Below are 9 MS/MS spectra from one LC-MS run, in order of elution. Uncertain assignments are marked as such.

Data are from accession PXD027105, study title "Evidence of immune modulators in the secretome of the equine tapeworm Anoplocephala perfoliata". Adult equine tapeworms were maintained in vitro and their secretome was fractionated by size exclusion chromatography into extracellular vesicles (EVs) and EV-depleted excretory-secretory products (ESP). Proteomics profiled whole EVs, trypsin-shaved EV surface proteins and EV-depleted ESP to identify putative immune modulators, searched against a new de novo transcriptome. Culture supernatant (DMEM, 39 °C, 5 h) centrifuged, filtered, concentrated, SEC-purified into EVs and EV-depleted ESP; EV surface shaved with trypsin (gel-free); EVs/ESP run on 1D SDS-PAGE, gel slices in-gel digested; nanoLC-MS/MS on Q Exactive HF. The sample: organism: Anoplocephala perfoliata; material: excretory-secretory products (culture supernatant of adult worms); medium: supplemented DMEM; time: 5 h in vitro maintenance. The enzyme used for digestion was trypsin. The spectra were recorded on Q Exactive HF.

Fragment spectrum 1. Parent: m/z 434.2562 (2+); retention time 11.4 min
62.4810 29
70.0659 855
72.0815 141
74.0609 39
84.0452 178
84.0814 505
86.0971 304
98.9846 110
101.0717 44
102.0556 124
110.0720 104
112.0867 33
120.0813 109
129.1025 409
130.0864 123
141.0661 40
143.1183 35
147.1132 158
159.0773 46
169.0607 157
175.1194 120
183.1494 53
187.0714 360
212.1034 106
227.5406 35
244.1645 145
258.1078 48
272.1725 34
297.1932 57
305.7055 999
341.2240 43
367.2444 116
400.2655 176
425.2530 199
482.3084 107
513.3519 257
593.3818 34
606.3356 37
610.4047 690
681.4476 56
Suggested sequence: EGAPLRPK, 0.95
Backbone bonds with an ion: 6 of 7 | Order not fixed by the main ion series: E1-G2
Explained peaks:
62.4810 29 n/a
70.0659 855 immonium P
72.0815 141 n/a
74.0609 39 n/a
84.0452 178 immonium E-H2O
84.0814 505 immonium K-NH3
86.0971 304 immonium L/I
98.9846 110 n/a
101.0717 44 n/a
102.0556 124 a1
110.0720 104 n/a
112.0867 33 immonium R-NH3
120.0813 109 n/a
129.1025 409 y1-H2O
130.0864 123 y1-NH3
141.0661 40 n/a
143.1183 35 n/a
147.1132 158 y1
159.0773 46 a2
169.0607 157 b2-H2O
175.1194 120 n/a
183.1494 53 n/a
187.0714 360 b2
212.1034 106 n/a
227.5406 35 n/a
244.1645 145 y2
258.1078 48 b3
272.1725 34 n/a
297.1932 57 y5-NH3 2+
305.7055 999 y5 2+
341.2240 43 y6 2+
367.2444 116 int PLR
400.2655 176 y3
425.2530 199 precursor-H2O 2+
482.3084 107 n/a
513.3519 257 y4
593.3818 34 y5-NH3
606.3356 37 b6-H2O
610.4047 690 y5
681.4476 56 y6

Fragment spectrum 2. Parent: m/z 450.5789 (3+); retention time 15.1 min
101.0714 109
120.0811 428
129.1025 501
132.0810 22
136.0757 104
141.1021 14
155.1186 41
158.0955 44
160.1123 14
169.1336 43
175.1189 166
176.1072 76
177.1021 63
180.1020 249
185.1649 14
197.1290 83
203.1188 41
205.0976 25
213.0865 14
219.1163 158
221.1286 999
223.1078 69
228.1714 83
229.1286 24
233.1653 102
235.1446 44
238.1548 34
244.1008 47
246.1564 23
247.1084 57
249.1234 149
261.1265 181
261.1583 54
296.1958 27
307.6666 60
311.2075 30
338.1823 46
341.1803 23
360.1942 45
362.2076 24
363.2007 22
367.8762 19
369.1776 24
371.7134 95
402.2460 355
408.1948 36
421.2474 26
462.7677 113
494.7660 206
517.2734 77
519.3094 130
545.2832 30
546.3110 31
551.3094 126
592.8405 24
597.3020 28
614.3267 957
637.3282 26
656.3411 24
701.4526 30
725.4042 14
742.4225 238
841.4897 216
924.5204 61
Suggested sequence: TFIM[Oxidation]VKPDGVAR, 0.99
Backbone bonds with an ion: 9 of 11 | Order not fixed by the main ion series: T1-F2, G9-V10
Explained peaks:
101.0714 109 n/a
120.0811 428 immonium F
129.1025 501 n/a
132.0810 22 n/a
136.0757 104 n/a
141.1021 14 n/a
155.1186 41 n/a
158.0955 44 n/a
160.1123 14 n/a
169.1336 43 n/a
175.1189 166 y1
176.1072 76 n/a
177.1021 63 n/a
180.1020 249 n/a
185.1649 14 n/a
197.1290 83 n/a
203.1188 41 n/a
205.0976 25 n/a
213.0865 14 int PD
219.1163 158 n/a
221.1286 999 a2
223.1078 69 n/a
228.1714 83 int VK
229.1286 24 y2-NH3
233.1653 102 int FI-CO
235.1446 44 n/a
238.1548 34 n/a
244.1008 47 n/a
246.1564 23 y2
247.1084 57 n/a
249.1234 149 b2
261.1265 181 int IM[Oxidation]
261.1583 54 int FI
296.1958 27 n/a
307.6666 60 y6 2+
311.2075 30 n/a
338.1823 46 n/a
341.1803 23 int KPD
360.1942 45 b6-NH3 2+
362.2076 24 b3
363.2007 22 y7-NH3 2+
367.8762 19 y10 3+
369.1776 24 int PDGV
371.7134 95 y7 2+
402.2460 355 y4
408.1948 36 int FIM[Oxidation]
421.2474 26 y8 2+
462.7677 113 y9-CH4SO 2+
494.7660 206 y9 2+
517.2734 77 y5
519.3094 130 y10-CH4SO 2+
545.2832 30 n/a
546.3110 31 n/a
551.3094 126 y10 2+
592.8405 24 n/a
597.3020 28 y6-NH3
614.3267 957 y6
637.3282 26 n/a
656.3411 24 n/a
701.4526 30 n/a
725.4042 14 n/a
742.4225 238 y7
841.4897 216 y8
924.5204 61 y9-CH4SO

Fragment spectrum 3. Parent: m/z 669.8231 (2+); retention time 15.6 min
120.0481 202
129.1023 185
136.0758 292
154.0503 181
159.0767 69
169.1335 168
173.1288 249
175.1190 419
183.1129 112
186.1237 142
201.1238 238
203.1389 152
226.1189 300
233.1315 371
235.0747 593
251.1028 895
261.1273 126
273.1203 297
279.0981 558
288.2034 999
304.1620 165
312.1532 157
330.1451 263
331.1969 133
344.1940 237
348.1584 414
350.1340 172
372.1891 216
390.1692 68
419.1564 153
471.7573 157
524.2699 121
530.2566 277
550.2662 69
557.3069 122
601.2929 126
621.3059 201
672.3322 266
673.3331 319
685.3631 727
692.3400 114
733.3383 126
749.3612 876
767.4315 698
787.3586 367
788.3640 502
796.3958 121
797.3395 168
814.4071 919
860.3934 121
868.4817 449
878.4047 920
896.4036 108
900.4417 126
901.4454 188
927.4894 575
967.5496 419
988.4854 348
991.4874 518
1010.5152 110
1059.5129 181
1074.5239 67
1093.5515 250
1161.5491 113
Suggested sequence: ISM[Oxidation]IEGAAM[Oxidation]DLR, 0.99
Backbone bonds with an ion: 9 of 11 | Order not fixed by the main ion series: I1-S2, M9-D10
Explained peaks:
120.0481 202 n/a
129.1023 185 n/a
136.0758 292 n/a
154.0503 181 n/a
159.0767 69 n/a
169.1335 168 n/a
173.1288 249 a2
175.1190 419 y1
183.1129 112 b2-H2O
186.1237 142 n/a
201.1238 238 b2
203.1389 152 n/a
226.1189 300 n/a
233.1315 371 n/a
235.0747 593 n/a
251.1028 895 n/a
261.1273 126 n/a
273.1203 297 n/a
279.0981 558 n/a
288.2034 999 y2
304.1620 165 n/a
312.1532 157 n/a
330.1451 263 b3-H2O
331.1969 133 n/a
344.1940 237 n/a
348.1584 414 b3
350.1340 172 n/a
372.1891 216 n/a
390.1692 68 int M[Oxidation]IE
419.1564 153 n/a
471.7573 157 n/a
524.2699 121 n/a
530.2566 277 n/a
550.2662 69 y4
557.3069 122 y5-CH4SO
601.2929 126 n/a
621.3059 201 y5
672.3322 266 n/a
673.3331 319 n/a
685.3631 727 y7-CH4SO
692.3400 114 y6
733.3383 126 n/a
749.3612 876 y7
767.4315 698 n/a
787.3586 367 n/a
788.3640 502 n/a
796.3958 121 n/a
797.3395 168 n/a
814.4071 919 y8-CH4SO
860.3934 121 y8-H2O
868.4817 449 n/a
878.4047 920 y8
896.4036 108 n/a
900.4417 126 n/a
901.4454 188 n/a
927.4894 575 y9-CH4SO
967.5496 419 n/a
988.4854 348 n/a
991.4874 518 y9
1010.5152 110 n/a
1059.5129 181 n/a
1074.5239 67 y10-CH4SO
1093.5515 250 n/a
1161.5491 113 n/a

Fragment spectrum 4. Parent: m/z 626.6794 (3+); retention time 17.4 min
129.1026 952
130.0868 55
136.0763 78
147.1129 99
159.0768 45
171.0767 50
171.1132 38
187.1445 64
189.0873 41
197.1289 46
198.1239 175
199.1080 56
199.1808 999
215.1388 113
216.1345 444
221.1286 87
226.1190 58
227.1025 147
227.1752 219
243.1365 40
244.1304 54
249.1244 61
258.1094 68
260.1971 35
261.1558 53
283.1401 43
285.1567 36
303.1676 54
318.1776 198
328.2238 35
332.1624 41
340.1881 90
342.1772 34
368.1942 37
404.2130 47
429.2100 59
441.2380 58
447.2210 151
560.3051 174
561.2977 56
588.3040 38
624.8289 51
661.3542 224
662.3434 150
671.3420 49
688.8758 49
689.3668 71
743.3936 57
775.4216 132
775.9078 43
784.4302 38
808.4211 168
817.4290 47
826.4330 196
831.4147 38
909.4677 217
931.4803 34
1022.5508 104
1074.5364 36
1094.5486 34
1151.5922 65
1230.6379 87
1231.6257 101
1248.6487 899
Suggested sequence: LITSSKPEITFTLEGNK, 0.99
Backbone bonds with an ion: 14 of 16 | Order not fixed by the main ion series: none
Explained peaks:
129.1026 952 y1-H2O
130.0868 55 y1-NH3
136.0763 78 n/a
147.1129 99 y1
159.0768 45 n/a
171.0767 50 int TS-H2O
171.1132 38 n/a
187.1445 64 int IT-CO
189.0873 41 int TS
197.1289 46 int IT-H2O
198.1239 175 int SK-H2O
199.1080 56 int PE-CO
199.1808 999 a2
215.1388 113 int IT
216.1345 444 int SK
221.1286 87 int TF-CO
226.1190 58 n/a
227.1025 147 int PE
227.1752 219 b2
243.1365 40 int EI
244.1304 54 y2-NH3
249.1244 61 int TF
258.1094 68 n/a
260.1971 35 n/a
261.1558 53 y2
283.1401 43 n/a
285.1567 36 int SSK-H2O
303.1676 54 int SSK
318.1776 198 y3
328.2238 35 b3
332.1624 41 n/a
340.1881 90 int PEI
342.1772 34 n/a
368.1942 37 n/a
404.2130 47 int TSSK
429.2100 59 y4-H2O
441.2380 58 int PEIT
447.2210 151 y4
560.3051 174 y5
561.2977 56 n/a
588.3040 38 int PEITF
624.8289 51 y11 2+
661.3542 224 y6
662.3434 150 n/a
671.3420 49 n/a
688.8758 49 y12 2+
689.3668 71 n/a
743.3936 57 n/a
775.4216 132 n/a
775.9078 43 y14 2+
784.4302 38 n/a
808.4211 168 y7
817.4290 47 y15-H2O 2+
826.4330 196 y15 2+
831.4147 38 n/a
909.4677 217 y8
931.4803 34 n/a
1022.5508 104 y9
1074.5364 36 n/a
1094.5486 34 n/a
1151.5922 65 y10
1230.6379 87 y11-H2O
1231.6257 101 y11-NH3
1248.6487 899 y11

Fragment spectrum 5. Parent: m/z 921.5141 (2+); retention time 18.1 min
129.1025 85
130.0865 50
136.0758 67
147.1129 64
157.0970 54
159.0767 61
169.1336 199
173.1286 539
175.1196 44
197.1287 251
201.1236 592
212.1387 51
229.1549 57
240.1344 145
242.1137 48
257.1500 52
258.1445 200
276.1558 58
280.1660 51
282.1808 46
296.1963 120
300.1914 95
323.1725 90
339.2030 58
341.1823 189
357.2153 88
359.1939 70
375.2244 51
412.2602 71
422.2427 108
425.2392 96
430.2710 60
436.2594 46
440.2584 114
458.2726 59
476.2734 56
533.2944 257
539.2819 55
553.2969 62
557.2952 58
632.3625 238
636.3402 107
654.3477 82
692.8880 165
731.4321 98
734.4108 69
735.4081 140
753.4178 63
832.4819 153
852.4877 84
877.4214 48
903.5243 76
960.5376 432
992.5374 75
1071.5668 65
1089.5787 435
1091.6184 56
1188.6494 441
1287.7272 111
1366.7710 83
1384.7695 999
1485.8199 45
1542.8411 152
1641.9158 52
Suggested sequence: TVVGTPVVEGATVVGTVEK, 0.99
Backbone bonds with an ion: 17 of 18 | Order not fixed by the main ion series: T1-V2
Explained peaks:
129.1025 85 y1-H2O
130.0865 50 y1-NH3
136.0758 67 n/a
147.1129 64 y1
157.0970 54 int VG
159.0767 61 int GT
169.1336 199 int PV-CO
173.1286 539 a2
175.1196 44 n/a
197.1287 251 int PV
201.1236 592 b2
212.1387 51 n/a
229.1549 57 n/a
240.1344 145 n/a
242.1137 48 n/a
257.1500 52 n/a
258.1445 200 y2-H2O
276.1558 58 y2
280.1660 51 n/a
282.1808 46 b3-H2O
296.1963 120 int PVV
300.1914 95 b3
323.1725 90 n/a
339.2030 58 b4-H2O
341.1823 189 n/a
357.2153 88 b4
359.1939 70 n/a
375.2244 51 y3
412.2602 71 n/a
422.2427 108 n/a
425.2392 96 int PVVE
430.2710 60 n/a
436.2594 46 n/a
440.2584 114 n/a
458.2726 59 n/a
476.2734 56 y4
533.2944 257 y5
539.2819 55 n/a
553.2969 62 int PVVEGA
557.2952 58 n/a
632.3625 238 y6
636.3402 107 n/a
654.3477 82 n/a
692.8880 165 y14 2+
731.4321 98 y7
734.4108 69 y15-H2O 2+
735.4081 140 n/a
753.4178 63 n/a
832.4819 153 y8
852.4877 84 n/a
877.4214 48 n/a
903.5243 76 y9
960.5376 432 y10
992.5374 75 b11-H2O
1071.5668 65 y11-H2O
1089.5787 435 y11
1091.6184 56 n/a
1188.6494 441 y12
1287.7272 111 y13
1366.7710 83 b15
1384.7695 999 y14
1485.8199 45 y15
1542.8411 152 y16
1641.9158 52 y17

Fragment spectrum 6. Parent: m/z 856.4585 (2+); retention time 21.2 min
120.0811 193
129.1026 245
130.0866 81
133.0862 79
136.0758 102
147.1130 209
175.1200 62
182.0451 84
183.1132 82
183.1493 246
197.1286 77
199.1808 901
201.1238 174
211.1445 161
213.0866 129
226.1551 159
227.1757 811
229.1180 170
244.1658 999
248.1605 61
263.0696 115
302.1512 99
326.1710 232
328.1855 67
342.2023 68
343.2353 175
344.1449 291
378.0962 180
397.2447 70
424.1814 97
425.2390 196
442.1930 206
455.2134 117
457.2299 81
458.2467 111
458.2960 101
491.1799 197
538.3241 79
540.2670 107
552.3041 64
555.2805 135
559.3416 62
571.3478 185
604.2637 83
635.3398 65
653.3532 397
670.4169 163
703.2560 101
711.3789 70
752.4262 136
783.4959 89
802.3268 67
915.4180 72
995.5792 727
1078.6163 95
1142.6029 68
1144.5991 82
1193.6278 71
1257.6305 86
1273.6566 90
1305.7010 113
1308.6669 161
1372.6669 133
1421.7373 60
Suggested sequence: DLPLEDVEIETPITK, 0.90
Backbone bonds with an ion: 8 of 14 | Order not fixed by the main ion series: D1-L2, D6-E10, P12-I13
Explained peaks:
120.0811 193 n/a
129.1026 245 y1-H2O
130.0866 81 y1-NH3
133.0862 79 n/a
136.0758 102 n/a
147.1130 209 y1
175.1200 62 n/a
182.0451 84 n/a
183.1132 82 n/a
183.1493 246 n/a
197.1286 77 n/a
199.1808 901 n/a
201.1238 174 a2
211.1445 161 n/a
213.0866 129 n/a
226.1551 159 n/a
227.1757 811 n/a
229.1180 170 b2
244.1658 999 n/a
248.1605 61 y2
263.0696 115 n/a
302.1512 99 n/a
326.1710 232 b3
328.1855 67 n/a
342.2023 68 n/a
343.2353 175 y3-H2O
344.1449 291 n/a
378.0962 180 n/a
397.2447 70 n/a
424.1814 97 n/a
425.2390 196 n/a
442.1930 206 n/a
455.2134 117 n/a
457.2299 81 n/a
458.2467 111 n/a
458.2960 101 y4
491.1799 197 n/a
538.3241 79 n/a
540.2670 107 n/a
552.3041 64 n/a
555.2805 135 n/a
559.3416 62 y5
571.3478 185 n/a
604.2637 83 n/a
635.3398 65 n/a
653.3532 397 n/a
670.4169 163 n/a
703.2560 101 n/a
711.3789 70 n/a
752.4262 136 n/a
783.4959 89 n/a
802.3268 67 n/a
915.4180 72 n/a
995.5792 727 n/a
1078.6163 95 n/a
1142.6029 68 n/a
1144.5991 82 y10
1193.6278 71 n/a
1257.6305 86 n/a
1273.6566 90 y11
1305.7010 113 n/a
1308.6669 161 n/a
1372.6669 133 n/a
1421.7373 60 n/a

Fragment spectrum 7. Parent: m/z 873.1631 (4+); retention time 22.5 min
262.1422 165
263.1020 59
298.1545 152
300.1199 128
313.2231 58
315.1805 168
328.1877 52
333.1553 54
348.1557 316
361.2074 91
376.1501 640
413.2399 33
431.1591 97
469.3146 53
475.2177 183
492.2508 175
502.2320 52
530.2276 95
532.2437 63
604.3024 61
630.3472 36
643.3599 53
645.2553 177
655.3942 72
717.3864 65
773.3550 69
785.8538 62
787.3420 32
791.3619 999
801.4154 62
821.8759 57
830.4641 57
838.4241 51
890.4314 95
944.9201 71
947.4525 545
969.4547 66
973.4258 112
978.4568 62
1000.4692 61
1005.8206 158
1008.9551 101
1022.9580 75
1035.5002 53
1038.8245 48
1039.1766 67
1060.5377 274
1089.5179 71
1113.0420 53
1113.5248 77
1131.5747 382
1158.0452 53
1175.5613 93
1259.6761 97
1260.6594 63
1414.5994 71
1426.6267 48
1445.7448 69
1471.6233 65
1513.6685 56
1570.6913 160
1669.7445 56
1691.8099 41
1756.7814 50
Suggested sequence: [Acetyl]-ADFVGSWKLEHSENMDGVWKALGVPSDMVDK, 0.99
Backbone bonds with an ion: 18 of 30 | Order not fixed by the main ion series: A1-F3, S6-E10, S12-N14, M15-D16, P25-D27, D30-K31
Explained peaks:
262.1422 165 y2
263.1020 59 int DF
298.1545 152 n/a
300.1199 128 int PSD
313.2231 58 int KAL
315.1805 168 int WK
328.1877 52 n/a
333.1553 54 n/a
348.1557 316 a3
361.2074 91 y3
376.1501 640 b3
413.2399 33 n/a
431.1591 97 int PSDM
469.3146 53 n/a
475.2177 183 b4
492.2508 175 y4
502.2320 52 n/a
530.2276 95 int PSDMV
532.2437 63 b5
604.3024 61 n/a
630.3472 36 y12 2+
643.3599 53 n/a
645.2553 177 int PSDMVD
655.3942 72 n/a
717.3864 65 n/a
773.3550 69 y7-H2O
785.8538 62 n/a
787.3420 32 b7-H2O
791.3619 999 y7
801.4154 62 y15 2+
821.8759 57 b14 2+
830.4641 57 n/a
838.4241 51 n/a
890.4314 95 y8
944.9201 71 b16 2+
947.4525 545 y9
969.4547 66 n/a
973.4258 112 b17 2+
978.4568 62 n/a
1000.4692 61 n/a
1005.8206 158 y27 3+
1008.9551 101 n/a
1022.9580 75 b18 2+
1035.5002 53 n/a
1038.8245 48 y28 3+
1039.1766 67 n/a
1060.5377 274 y10
1089.5179 71 y20 2+
1113.0420 53 n/a
1113.5248 77 n/a
1131.5747 382 y11
1158.0452 53 y21 2+
1175.5613 93 b10
1259.6761 97 y12
1260.6594 63 n/a
1414.5994 71 n/a
1426.6267 48 n/a
1445.7448 69 y13
1471.6233 65 n/a
1513.6685 56 n/a
1570.6913 160 n/a
1669.7445 56 n/a
1691.8099 41 n/a
1756.7814 50 b15-NH3

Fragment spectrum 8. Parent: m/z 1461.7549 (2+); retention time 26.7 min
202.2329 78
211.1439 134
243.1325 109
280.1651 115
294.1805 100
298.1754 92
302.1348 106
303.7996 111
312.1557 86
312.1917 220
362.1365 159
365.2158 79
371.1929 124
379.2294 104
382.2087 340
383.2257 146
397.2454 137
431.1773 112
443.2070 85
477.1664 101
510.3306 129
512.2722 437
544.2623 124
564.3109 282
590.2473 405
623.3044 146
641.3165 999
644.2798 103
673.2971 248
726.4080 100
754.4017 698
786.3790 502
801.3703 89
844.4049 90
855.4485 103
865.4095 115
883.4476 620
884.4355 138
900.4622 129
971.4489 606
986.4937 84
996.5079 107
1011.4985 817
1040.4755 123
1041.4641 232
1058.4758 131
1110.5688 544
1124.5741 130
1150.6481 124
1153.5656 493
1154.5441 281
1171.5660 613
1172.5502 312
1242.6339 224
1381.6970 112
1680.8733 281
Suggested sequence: no peptide assigned

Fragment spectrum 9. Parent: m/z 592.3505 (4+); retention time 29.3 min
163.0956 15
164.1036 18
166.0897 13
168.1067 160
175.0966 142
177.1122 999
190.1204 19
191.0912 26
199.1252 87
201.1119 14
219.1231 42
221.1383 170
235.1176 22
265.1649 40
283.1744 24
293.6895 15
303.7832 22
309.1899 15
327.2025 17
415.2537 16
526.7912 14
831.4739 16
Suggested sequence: unknown